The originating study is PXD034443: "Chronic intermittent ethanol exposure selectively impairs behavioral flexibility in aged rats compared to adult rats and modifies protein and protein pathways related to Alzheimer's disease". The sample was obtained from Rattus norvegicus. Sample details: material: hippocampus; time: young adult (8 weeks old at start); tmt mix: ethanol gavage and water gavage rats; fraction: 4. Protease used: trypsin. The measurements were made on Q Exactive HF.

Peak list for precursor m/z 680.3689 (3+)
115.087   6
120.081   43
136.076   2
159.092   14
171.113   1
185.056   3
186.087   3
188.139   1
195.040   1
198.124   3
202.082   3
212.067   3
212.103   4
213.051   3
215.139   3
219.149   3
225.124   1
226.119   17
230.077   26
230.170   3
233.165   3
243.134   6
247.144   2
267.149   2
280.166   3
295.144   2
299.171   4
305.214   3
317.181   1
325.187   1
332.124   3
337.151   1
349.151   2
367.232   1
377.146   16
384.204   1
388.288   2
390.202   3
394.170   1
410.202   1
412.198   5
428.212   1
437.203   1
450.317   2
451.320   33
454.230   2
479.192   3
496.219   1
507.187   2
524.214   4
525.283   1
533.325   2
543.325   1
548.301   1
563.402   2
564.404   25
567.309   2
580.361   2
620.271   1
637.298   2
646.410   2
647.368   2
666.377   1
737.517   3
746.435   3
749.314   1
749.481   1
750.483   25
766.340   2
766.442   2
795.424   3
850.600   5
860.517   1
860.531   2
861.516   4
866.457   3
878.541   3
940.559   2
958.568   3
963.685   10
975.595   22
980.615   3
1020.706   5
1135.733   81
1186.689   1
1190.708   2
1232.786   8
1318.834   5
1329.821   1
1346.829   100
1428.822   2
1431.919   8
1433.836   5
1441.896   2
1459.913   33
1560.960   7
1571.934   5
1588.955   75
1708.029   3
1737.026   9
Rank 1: DNFFIELGQPQWLK[TMTpro] [0.99]
Chemical formula: C91[13C]7H144N20[15N]2O25 | Theoretical neutral mass: 2038.0849 Da | Share of listed intensity explained: 34% | Cleavages seen: 10 of 13 | Protein: Sodium/calcium exchanger 2 (Slc8a2, P48768) | Order not shown by the fragments: D1-N2, L7-Q9
Fragment annotation: immonium F (120.08) | y1 (451.32) | b2 (230.08) | y2 (564.40) | y3 (750.48) | y5 (975.60) | b3 (377.15) | immonium W (159.09) | int. PQW (412.20) | b4 (524.21) | y4-NH3 (861.52) | int. LGQ (299.17) | b2-H2O (212.07) | a2 (202.08) | int. FIE (390.20) | b2-NH3 (213.05) | whole tag (305.21) | y4 (878.54) | y5-NH3 (958.57) | y4-H2O (860.53) | a3 (349.15) | b6 (766.34) | b4-NH3 (507.19) | b5 (637.30) | a4 (496.22) | int. ELGQ (428.21) | int. PQWL (525.28) | b5-NH3 (620.27) | y3-NH3++ (367.23) | b6-NH3 (749.31)